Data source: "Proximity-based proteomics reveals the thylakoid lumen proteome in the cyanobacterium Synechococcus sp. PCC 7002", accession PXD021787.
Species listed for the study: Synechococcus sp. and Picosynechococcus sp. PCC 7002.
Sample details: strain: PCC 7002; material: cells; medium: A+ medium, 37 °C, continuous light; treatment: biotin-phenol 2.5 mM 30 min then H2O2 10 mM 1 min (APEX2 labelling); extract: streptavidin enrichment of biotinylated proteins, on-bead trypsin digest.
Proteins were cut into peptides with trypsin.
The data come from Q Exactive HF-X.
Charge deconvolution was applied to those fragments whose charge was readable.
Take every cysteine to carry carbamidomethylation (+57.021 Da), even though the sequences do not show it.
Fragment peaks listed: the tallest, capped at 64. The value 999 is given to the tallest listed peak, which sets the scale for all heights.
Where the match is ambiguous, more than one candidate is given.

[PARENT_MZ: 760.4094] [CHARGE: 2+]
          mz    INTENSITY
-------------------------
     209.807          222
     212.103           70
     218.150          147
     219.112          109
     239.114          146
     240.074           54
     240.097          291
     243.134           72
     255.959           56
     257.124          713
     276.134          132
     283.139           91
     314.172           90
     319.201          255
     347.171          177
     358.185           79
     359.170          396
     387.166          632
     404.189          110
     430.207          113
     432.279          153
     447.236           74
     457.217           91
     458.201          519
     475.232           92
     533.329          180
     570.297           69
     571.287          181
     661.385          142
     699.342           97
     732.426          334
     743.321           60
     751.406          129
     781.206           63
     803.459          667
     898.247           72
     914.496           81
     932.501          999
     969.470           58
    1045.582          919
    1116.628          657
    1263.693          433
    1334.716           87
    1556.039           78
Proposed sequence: QGAFALEAAQTLTAK - confident
Mods: none
Calculated monoisotopic mass: 1518.8042 Da
Explained intensity: 87%
Cleavages seen: 12 of 14
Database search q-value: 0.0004
From protein: C-phycocyanin subunit alpha (cpcA, P03943)
Order taken from the database: Q1-G2, A14-K15
Fragment assignments: 218.15 (y2), 219.11 (internal-AF), 239.11 (b3-H2O), 240.10 (b3-NH3), 243.13 (internal-LE), 257.12 (b3), 276.13 (internal-GAF), 314.17 (internal-ALE), 319.20 (y3), 347.17 (internal-GAFA), 387.17 (b4-NH3), 404.19 (b4), 432.28 (y4), 447.24 (a5), 457.22 (b5-H2O), 458.20 (b5-NH3), 475.23 (b5), 533.33 (y5), 570.30 (b6-H2O), 571.29 (b6-NH3), 661.39 (y6), 699.34 (b7-H2O), 732.43 (y7), 751.41 (parent-H2O 2+), 803.46 (y8), 914.50 (y9-H2O), 932.50 (y9), 969.47 (b10-H2O), 1045.58 (y10), 1116.63 (y11), 1263.69 (y12), 1334.72 (y13)